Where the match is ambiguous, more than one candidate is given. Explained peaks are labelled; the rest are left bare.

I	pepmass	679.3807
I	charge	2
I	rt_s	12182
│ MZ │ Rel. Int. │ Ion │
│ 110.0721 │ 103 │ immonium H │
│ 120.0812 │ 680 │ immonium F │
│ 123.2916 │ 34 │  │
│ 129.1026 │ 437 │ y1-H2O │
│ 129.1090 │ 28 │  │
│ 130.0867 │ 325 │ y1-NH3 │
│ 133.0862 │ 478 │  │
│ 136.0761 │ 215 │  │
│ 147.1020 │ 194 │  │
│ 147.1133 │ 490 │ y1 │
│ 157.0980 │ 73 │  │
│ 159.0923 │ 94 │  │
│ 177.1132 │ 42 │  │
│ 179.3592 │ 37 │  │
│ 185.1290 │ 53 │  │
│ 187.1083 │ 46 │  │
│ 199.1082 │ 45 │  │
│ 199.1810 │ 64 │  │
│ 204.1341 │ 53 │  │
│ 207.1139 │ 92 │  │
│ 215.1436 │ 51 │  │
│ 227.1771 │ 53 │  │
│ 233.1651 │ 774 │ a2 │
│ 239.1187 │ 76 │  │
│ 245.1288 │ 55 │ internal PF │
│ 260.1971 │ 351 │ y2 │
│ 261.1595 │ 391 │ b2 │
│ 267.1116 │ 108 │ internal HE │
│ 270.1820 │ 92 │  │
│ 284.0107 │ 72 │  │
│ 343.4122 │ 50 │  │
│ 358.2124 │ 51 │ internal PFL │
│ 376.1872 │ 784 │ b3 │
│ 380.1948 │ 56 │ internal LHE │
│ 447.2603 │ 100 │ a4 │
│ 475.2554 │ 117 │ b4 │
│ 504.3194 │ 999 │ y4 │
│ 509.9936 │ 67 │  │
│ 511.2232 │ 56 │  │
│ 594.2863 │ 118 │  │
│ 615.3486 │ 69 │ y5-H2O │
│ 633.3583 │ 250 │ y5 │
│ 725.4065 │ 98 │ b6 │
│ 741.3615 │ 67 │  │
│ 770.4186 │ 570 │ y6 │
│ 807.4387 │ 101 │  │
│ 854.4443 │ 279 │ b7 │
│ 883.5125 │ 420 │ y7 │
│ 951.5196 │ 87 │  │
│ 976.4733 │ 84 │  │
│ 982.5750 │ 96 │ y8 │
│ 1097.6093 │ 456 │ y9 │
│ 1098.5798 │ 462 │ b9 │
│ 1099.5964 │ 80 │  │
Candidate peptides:
#1 LFDVLHEPFLK (prob. 99%)
Elemental formula: C67H100N14O16; Monoisotopic mass: 1356.7442 Da; Share of listed intensity explained: 77%; Bonds covered: 8 of 10; Source protein: DNA excision repair protein ERCC-1 (ERCC1, P07992); Location: 285-295; Species: Homo sapiens; Precursor neutral mass: 1356.747 Da

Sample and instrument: Material from Homo sapiens was analysed. HEK293T cell lysate digested and fractionated offline into 12 fractions; each fraction analysed by LC-MS/MS on a Q Exactive in duplicate (A/B). Conditions of this sample: strain: HEK293T; material: cells; method: Q Exactive, data-dependent MS/MS. Protein cleavage by trypsin. Peptide fragmentation: HCD.